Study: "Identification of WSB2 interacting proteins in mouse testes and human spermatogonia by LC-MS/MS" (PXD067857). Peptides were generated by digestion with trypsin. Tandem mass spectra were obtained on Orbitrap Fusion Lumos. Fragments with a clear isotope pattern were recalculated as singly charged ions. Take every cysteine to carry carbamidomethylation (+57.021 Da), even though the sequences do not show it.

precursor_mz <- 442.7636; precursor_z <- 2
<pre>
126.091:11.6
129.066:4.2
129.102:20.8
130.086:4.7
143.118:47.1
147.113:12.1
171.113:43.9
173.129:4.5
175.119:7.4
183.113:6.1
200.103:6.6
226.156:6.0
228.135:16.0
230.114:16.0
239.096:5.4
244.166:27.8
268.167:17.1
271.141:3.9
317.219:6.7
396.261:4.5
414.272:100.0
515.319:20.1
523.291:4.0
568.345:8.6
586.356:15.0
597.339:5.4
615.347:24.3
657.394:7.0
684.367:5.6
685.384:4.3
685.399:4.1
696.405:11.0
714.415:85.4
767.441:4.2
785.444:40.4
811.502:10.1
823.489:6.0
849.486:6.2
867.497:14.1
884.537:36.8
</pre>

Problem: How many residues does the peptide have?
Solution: It has 9 residues.

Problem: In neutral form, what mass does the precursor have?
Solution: 883.513 Da, calculated as (m/z − 1.00728) × 2.

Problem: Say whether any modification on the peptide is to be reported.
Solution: Yes, the peptide is modified: acetylation on K8.

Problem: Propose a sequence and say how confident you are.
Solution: VAGAATPK(ac)K
How sure: 90%

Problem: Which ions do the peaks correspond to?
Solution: 126.091 (Imm-K(ac)-NH3); 129.066 (internal AG); 129.102 (y(1)-H2O); 130.086 (y(1)-NH3); 143.118 (a(2)); 147.113 (y(1)); 171.113 (b(2)); 200.103 (internal AGA); 228.135 (b(3)); 268.167 (internal PK(ac)); 271.141 (internal AGAA); 317.219 (y(2)); 396.261 (y(3)-H2O); 414.272 (y(3)); 515.319 (y(4)); 568.345 (y(5)-H2O); 586.356 (y(5)); 657.394 (y(6)); 696.405 (y(7)-H2O); 714.415 (y(7)); 767.441 (y(8)-H2O)

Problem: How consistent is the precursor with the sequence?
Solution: Error in ppm: -0.1 (calculated m/z 442.7636).

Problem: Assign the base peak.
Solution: Ion: y(3). m/z: 414.272. Corresponds to the last 3 residues (PKK), charge 1+.

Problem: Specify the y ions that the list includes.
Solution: y1, y2, y3, y4, y5, y6 and y7.

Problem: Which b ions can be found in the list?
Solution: b2 and b3.